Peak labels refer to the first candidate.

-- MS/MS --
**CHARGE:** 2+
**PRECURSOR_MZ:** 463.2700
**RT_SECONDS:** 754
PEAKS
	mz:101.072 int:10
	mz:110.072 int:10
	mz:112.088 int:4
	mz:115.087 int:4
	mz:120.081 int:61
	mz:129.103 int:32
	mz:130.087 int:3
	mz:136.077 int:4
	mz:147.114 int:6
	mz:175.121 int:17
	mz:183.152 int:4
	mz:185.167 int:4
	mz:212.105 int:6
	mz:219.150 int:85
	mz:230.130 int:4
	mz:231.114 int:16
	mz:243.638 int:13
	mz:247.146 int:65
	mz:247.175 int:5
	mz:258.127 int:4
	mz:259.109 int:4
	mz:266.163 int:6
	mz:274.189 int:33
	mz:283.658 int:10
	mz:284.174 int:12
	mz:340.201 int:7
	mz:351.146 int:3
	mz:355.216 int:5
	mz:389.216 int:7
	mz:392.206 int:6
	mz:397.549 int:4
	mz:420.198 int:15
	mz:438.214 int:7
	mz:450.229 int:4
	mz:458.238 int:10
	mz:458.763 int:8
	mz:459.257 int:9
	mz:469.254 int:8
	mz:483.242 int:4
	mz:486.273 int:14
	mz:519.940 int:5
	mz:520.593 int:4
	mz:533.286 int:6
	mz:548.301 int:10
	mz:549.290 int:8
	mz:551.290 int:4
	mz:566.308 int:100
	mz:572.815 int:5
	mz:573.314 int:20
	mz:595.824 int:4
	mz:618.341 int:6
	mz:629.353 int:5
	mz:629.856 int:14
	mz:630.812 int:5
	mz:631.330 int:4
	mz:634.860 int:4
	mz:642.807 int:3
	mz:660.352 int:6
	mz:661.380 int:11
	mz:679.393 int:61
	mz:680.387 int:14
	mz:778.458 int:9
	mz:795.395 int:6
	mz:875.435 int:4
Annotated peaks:
147.114  y1 +K
284.174  y2 +H
469.254  y4 +NA
566.308  y5 +P
283.658  y5^2+
679.393  y6 +I
340.201  y6^2+
778.458  y7 +V
247.146  b2 +FV
129.103  y1-H2O
130.087  y1-NH3
266.163  y2-H2O
219.150  a2
212.105  internal-PN
420.198  internal-PNAH
110.072  imm(H)
120.081  imm(F)
Top candidate: FVIPNAHK (0.99)
Mods: none
Explained intensity: 58%
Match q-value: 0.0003
Taxon: Acididesulfobacillus acetoxydans
Order taken from the database: N5-A6

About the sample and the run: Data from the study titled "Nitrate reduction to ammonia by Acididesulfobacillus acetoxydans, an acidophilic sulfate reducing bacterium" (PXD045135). In terms of species, the sample is from Acididesulfobacillus acetoxydans. Conditions of this sample: strain: DSM 29876; material: cells; medium: anoxic basal medium with glycerol and yeast extract; time: mid-exponential phase; treatment: nitrate as electron acceptor (20 mM nitrate). The protease used was trypsin. Measured on Orbitrap Exploris 480 (HCD).